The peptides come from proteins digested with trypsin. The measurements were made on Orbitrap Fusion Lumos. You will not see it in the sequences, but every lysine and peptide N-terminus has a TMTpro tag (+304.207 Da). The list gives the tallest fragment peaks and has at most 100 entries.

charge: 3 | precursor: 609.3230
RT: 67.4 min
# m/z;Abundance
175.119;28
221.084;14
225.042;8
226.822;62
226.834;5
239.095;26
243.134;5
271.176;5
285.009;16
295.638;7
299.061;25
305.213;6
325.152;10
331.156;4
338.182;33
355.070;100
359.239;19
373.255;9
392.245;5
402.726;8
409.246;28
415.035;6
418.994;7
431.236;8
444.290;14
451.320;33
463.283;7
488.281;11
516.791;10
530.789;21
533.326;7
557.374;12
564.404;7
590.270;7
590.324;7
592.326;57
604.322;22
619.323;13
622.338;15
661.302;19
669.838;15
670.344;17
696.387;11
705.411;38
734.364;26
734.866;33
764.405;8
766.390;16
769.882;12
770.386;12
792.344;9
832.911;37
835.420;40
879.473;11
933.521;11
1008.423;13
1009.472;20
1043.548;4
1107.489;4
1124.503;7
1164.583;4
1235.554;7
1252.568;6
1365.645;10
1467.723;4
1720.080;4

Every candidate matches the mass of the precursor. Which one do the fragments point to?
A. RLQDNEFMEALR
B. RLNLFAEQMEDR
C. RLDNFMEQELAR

A = RLQDNEFMEALR. Totals of matched b and y ions: 16 for A, 3 for B and 8 for C.

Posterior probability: 0.99
Explained peaks:
175.119  y1
271.176  y2-NH3
305.213  tag ion
359.239  y3
409.246  b4^2
488.281  y4
530.789  b6^2
557.374  b2-NH3
604.322  b7^2
619.323  y5
669.838  b8^2
670.344  b8^2 M+1
734.364  b9^2
734.866  b9^2 M+1
766.390  y6
769.882  b10^2
770.386  b10^2 M+1
1009.472  y8
1043.548  b6-NH3
1124.503  y9
1252.568  y10
1365.645  y11
1467.723  b9
Probable second peptide in the scan: SAELLDTMAHDYR [z=3] - y2 338.182, b2 463.283, y4 590.270, b3 592.326, y5 661.302, b4 705.411, y6 792.344, b6 933.521, y8 1008.423